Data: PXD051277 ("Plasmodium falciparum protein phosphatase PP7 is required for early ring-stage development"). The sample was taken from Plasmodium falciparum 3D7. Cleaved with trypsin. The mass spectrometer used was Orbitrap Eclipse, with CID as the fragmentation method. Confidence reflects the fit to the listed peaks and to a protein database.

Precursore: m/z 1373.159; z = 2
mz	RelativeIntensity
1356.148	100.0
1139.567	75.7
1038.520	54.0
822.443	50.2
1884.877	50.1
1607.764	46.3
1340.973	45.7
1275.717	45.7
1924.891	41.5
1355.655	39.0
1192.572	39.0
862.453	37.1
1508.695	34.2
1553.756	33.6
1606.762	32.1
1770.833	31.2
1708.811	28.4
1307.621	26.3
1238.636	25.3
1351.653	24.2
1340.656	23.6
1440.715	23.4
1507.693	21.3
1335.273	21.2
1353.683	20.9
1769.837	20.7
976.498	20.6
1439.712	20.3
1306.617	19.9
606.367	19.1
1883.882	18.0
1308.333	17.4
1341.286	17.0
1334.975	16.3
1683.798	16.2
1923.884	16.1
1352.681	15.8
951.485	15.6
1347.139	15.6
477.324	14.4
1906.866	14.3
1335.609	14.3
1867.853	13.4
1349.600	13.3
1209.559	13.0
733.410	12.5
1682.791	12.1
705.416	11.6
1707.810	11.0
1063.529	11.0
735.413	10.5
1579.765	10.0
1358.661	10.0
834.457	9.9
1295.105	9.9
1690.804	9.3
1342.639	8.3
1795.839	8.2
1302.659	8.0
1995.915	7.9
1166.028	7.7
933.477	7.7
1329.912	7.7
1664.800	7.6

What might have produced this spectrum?
(tmt)-VSGPYENSENSNVTSESEETK(tmt)
How sure: 99%
Close rivals: none

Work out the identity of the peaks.
y2: 477.324
y3: 606.367
a5: 705.416
b5: 733.410
y4: 735.413
y5: 822.443
a6: 834.457
b6: 862.453
y6-H2O: 933.477
y6: 951.485
b7: 976.498
y7: 1038.520
b8: 1063.529
y8: 1139.567
b9: 1192.572
y9: 1238.636
b10: 1306.617
b10 isotope: 1307.621
y10: 1352.681
y10 isotope: 1353.683
y11: 1439.712
y11 isotope: 1440.715
b12: 1507.693
b12 isotope: 1508.695
y12: 1553.756
b13: 1606.762
b13 isotope: 1607.764
y13-H2O: 1664.800
y13: 1682.791
y13 isotope: 1683.798
b14: 1707.810
y14: 1769.837
y14 isotope: 1770.833
y15: 1883.882
b16-NH3: 1906.866
b16: 1923.884

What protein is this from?
Processed variable antigen (P08116), residues 139 to 159; it is shared, with other genes numbering 2.

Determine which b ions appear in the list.
b5, b6, b7, b8, b9, b10, b12, b13, b14 and b16.